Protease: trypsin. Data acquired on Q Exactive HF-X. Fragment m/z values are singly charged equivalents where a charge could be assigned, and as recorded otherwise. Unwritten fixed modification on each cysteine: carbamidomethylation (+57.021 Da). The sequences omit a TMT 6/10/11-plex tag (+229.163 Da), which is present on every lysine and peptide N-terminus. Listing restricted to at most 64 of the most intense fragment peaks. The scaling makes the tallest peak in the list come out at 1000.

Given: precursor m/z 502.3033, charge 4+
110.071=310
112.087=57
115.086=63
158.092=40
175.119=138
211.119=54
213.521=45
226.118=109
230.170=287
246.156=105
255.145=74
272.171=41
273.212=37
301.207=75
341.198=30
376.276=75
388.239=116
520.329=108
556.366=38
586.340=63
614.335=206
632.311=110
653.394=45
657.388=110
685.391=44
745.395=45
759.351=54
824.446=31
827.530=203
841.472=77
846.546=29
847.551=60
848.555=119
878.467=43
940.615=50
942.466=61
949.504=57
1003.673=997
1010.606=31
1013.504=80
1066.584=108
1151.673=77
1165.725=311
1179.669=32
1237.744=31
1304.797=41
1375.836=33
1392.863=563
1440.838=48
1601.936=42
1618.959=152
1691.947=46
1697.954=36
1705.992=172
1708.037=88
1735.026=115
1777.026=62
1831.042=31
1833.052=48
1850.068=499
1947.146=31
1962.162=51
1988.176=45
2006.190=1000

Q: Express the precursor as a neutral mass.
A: Neutral mass = 4 × (m/z − 1.00728) = 2005.184 Da.

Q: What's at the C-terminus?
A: Arginine (R).

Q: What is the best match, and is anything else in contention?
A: ASPEARPQIPTKPR
How sure: very strong, 99%

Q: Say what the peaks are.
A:
- y1 +R, 175.119
- y2 +P, 272.171
- y5 +PTK, 827.530
- y6 +I, 940.615
- y8 +PQ, 1165.725
- y10 +AR, 1392.863
- y12 +PE, 1618.959
- y13 +S, 1705.992
- b1 +A, 301.207
- b2 +S, 388.239
- b4 +PE, 614.335
- b6 +AR, 841.472
- b8 +PQ, 1066.584
- b9 +I, 1179.669
- b12 +PTK, 1735.026
- y1-NH3, 158.092
- y2-NH3, 255.145
- y9-NH3, 1304.797
- y10-NH3, 1375.836
- y12-NH3, 1601.936
- b6-NH3, 824.446
- a1, 273.212
- a4, 586.340
- a9, 1151.673
- p, 2006.190
- int(PTK), 556.366
- immonium R-NH3, 112.087
- tag ion, 230.170

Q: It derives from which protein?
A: MICAL-like protein 1 (MICALL1, Q8N3F8), residues 272 to 285.

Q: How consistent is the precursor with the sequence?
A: Theory gives m/z 502.3032; the error is then +0.1 ppm.